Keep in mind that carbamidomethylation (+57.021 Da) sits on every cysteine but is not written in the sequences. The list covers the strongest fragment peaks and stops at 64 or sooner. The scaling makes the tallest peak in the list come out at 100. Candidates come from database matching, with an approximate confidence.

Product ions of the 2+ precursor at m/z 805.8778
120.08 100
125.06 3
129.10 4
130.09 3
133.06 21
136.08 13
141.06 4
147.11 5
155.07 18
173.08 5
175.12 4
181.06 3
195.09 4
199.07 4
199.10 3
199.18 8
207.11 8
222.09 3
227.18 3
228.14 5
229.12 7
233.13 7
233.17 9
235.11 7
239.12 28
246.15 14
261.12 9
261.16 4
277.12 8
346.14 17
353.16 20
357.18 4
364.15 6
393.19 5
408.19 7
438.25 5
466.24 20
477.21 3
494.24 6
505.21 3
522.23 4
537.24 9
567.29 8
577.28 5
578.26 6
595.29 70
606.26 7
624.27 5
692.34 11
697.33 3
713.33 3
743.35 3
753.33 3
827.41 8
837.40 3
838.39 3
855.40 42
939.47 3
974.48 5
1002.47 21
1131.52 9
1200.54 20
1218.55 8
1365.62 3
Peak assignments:
| m/z | ion |
|---|---|
| 133.06 | y(1) +N |
| 246.15 | y(2) +I |
| 239.12 | b(2) +TH |
| 353.16 | b(3) +N |
| 466.24 | b(4) +L |
| 595.29 | b(5) +E |
| 692.34 | b(6) +P |
| 855.40 | b(7) +Y |
| 1002.47 | b(8) +F |
| 1131.52 | b(9) +E |
| 1218.55 | b(10) +S |
| 1365.62 | b(11) +F |
| 228.14 | y(2)-H2O |
| 229.12 | y(2)-NH3 |
| 577.28 | b(5)-H2O |
| 578.26 | b(5)-NH3 |
| 837.40 | b(7)-H2O |
| 838.39 | b(7)-NH3 |
| 1200.54 | b(10)-H2O |
| 438.25 | a(4) |
| 567.29 | a(5) |
| 827.41 | a(7) |
| 974.48 | a(8) |
| 207.11 | SF-CO internal |
| 233.13 | PY-CO internal |
| 233.17 | FI-CO internal |
| 235.11 | SF internal |
| 261.12 | PY internal |
| 261.16 | FI internal |
| 277.12 | FE internal |
| 346.14 | FES-H2O internal |
| 357.18 | NLE internal |
| 364.15 | FES internal |
| 408.19 | PYF internal |
| 494.24 | HNLE internal |
| 537.24 | EPYF internal |
| 624.27 | PYFES internal |
| 120.08 | immonium F |
| 136.08 | immonium Y |
Sequence: THNLEPYFESFIN (99%)
Mods: none
Theoretical neutral mass: 1609.7413 Da
Mass error: -0.1 ppm
Intensity explained: 84%
Bond coverage: 11 of 12
Protein: Keratin, type II cytoskeletal 1 (KRT1, P04264)
Protein positions: 224-236
Protein's organism: Homo sapiens
Specificity: one end was not made by the enzyme
Stretches of unproven order: T1-H2

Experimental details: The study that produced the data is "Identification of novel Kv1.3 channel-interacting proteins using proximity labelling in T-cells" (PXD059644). Source organism: Homo sapiens. Sample details: strain: Jurkat clone E6-1; material: cells; medium: RPMI-1640 with 10% FBS. Protease: trypsin. Analysis was carried out on Q Exactive. Charge deconvolution was applied to those fragments whose charge was readable.